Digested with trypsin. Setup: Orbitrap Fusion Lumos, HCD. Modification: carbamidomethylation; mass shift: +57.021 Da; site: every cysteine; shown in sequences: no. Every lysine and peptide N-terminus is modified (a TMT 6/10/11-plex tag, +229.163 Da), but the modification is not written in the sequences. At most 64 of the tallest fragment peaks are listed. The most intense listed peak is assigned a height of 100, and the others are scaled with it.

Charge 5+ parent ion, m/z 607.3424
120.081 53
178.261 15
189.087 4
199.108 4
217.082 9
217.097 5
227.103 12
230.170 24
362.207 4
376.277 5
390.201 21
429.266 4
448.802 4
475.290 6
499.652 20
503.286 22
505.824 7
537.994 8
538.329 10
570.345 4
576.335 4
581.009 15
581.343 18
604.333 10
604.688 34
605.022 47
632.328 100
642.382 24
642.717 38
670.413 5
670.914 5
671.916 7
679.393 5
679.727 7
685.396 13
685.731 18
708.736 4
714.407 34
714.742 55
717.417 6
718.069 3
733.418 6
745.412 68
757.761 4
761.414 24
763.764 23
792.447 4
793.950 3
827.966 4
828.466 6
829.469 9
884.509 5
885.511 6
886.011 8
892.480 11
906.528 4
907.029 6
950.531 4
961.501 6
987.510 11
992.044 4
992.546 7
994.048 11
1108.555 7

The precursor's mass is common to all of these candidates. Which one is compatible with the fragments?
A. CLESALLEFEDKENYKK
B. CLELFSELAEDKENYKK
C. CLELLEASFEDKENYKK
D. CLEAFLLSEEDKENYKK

B - CLELFSELAEDKENYKK. Matched b and y fragment ions: 10 for A, 18 for B, 11 for C and 10 for D.

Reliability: 99%
Ion assignments:
imm. F: 120.081
int(SE-CO): 189.087
int(SE): 217.082
whole tag: 230.170
a1: 362.207
y1: 376.277
b1: 390.201
y3(2+): 448.802
a2: 475.290
y6(3+): 499.652
b2: 503.286
y4(2+): 505.824
y7(3+): 537.994
y7(3+)+i: 538.329
y5(2+): 570.345
y8(3+): 581.009
y8(3+)+i: 581.343
a3: 604.333
y9(3+): 604.688
y9(3+)+i: 605.022
b3: 632.328
y10(3+): 642.382
y10(3+)+i: 642.717
y11(3+): 685.396
y11(3+)+i: 685.731
y12(3+): 714.407
y12(3+)+i: 714.742
a4: 717.417
b4: 745.412
b5: 892.480
y9(2+): 906.528
y9(2+)+i: 907.029
b6-H2O: 961.501
b7: 1108.555